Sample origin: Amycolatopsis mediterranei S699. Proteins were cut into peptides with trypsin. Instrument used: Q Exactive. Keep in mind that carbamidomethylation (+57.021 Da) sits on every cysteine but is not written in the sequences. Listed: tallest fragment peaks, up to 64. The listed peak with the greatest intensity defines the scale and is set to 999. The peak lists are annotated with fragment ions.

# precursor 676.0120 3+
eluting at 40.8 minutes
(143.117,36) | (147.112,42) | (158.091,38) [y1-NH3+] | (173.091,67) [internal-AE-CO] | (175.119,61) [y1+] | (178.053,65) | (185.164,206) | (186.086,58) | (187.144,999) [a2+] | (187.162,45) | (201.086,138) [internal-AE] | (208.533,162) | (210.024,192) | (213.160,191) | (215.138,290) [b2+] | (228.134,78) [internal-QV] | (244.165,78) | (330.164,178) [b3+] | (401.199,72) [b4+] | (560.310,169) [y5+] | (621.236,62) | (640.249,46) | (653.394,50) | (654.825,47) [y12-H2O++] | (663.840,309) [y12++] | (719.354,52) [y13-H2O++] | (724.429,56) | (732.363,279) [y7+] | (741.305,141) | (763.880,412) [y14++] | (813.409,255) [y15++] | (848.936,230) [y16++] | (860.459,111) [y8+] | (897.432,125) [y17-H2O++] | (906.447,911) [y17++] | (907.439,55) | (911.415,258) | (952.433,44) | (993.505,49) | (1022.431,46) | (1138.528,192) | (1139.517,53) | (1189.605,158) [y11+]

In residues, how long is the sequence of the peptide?
It contains 19 residues.

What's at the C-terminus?
R, arginine.

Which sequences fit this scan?
1. TLDAVAEHSELKGDQVTGR - 0.99